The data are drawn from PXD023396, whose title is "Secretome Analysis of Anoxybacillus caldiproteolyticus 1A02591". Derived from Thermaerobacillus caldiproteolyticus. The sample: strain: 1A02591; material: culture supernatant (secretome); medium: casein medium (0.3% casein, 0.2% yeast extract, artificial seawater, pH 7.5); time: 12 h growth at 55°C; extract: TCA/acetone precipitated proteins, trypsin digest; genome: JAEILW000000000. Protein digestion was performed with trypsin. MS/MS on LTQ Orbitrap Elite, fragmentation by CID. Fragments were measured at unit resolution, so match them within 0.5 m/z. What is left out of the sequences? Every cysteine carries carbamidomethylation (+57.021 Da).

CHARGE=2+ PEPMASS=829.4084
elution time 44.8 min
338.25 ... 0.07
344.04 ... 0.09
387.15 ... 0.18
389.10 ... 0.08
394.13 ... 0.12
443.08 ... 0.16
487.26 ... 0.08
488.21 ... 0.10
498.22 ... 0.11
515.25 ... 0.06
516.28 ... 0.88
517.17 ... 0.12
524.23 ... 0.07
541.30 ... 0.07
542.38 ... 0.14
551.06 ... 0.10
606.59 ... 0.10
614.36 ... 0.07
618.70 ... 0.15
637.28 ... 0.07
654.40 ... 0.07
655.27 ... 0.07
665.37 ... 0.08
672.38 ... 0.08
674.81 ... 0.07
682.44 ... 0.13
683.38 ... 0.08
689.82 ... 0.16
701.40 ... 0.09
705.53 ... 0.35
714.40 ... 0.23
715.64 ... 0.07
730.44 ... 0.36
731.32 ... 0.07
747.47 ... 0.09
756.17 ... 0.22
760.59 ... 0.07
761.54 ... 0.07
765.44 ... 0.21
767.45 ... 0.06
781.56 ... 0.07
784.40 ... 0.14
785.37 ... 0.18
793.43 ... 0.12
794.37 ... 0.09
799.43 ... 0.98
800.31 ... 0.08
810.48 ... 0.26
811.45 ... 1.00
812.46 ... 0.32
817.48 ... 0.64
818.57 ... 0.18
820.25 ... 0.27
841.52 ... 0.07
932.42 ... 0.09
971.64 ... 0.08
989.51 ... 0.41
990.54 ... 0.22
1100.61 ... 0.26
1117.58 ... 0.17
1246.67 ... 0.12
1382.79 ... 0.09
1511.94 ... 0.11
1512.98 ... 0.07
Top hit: FTYEQGDGAATKLEK (confident)
PTMs: none
Elemental formula: C73H112N18O26
Calculated monoisotopic mass: 1656.7995 Da
Share of listed intensity explained: 38%
Protein match: Iron complex transport system substrate-binding protein (HNR31_001983, A0A7V9Z6Y2)
Location: 259-273
Termini: one end was not made by the enzyme
Matched peaks:
389.10	y3
394.13	b3-18
524.23	b4-17
541.30	b4
672.38	y6-17
705.53	y13(2+)
760.59	y7
799.43	y8-18
800.31	y8-18 iso1
817.48	y8
818.57	y8 iso1
820.25	precursor-18(2+)
841.52	b7
932.42	y9
989.51	y10
990.54	y10 iso1
1100.61	y11-17
1117.58	y11
1246.67	y12
1382.79	b13